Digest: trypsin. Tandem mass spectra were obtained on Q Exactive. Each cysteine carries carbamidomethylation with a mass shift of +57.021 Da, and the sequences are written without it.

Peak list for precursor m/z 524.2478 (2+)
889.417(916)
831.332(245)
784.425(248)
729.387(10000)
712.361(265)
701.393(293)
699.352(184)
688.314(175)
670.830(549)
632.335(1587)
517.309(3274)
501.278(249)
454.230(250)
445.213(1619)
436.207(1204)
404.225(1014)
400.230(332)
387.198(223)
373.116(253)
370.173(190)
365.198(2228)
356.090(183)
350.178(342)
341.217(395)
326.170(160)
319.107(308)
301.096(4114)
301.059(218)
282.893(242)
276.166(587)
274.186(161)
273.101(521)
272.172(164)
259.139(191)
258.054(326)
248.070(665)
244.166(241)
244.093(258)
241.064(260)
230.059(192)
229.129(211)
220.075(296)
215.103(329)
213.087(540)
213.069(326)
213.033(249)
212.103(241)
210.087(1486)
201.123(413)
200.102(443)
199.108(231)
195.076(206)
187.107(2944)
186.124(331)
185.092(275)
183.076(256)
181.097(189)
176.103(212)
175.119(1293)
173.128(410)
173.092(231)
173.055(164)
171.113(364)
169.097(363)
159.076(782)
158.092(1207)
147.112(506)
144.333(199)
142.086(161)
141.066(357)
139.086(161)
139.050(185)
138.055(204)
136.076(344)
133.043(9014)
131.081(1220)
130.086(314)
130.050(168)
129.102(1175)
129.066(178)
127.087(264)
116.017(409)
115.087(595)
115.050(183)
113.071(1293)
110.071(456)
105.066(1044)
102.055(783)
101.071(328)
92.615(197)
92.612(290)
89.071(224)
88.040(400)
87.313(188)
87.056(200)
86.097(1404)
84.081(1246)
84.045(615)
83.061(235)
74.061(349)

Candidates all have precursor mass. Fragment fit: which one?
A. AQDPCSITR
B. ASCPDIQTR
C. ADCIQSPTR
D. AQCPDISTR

Selected: B, ASCPDIQTR. Compare the matched b and y ions: 3 for A, 11 for B, 3 for C and 3 for D.

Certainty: almost certain
Assignments:
729.387 → y6+
133.043 → imm(C(cam))
301.096 → b3-H2O+
517.309 → y4+
365.198 → y6++
445.213 → y7++
632.335 → y5+
86.097 → imm(L/I)
175.119 → y1+
131.081 → a2+
158.092 → y1-NH3+
436.207 → y7-H2O++
404.225 → y3+
889.417 → y7+
159.076 → b2+
248.070 → internal SC
84.045 → imm(Q-NH3)
276.166 → y2+
213.087 → internal PD
88.040 → imm(D)
141.066 → b2-H2O+
74.061 → imm(T)
101.071 → imm(Q)
319.107 → b3+
220.075 → internal SC-CO
185.092 → internal PD-CO
712.361 → y6-NH3+
373.116 → internal CPD
454.230 → internal PDIQ
387.198 → y3-NH3+
230.059 → internal SC-H2O
259.139 → y2-NH3+
326.170 → internal PDI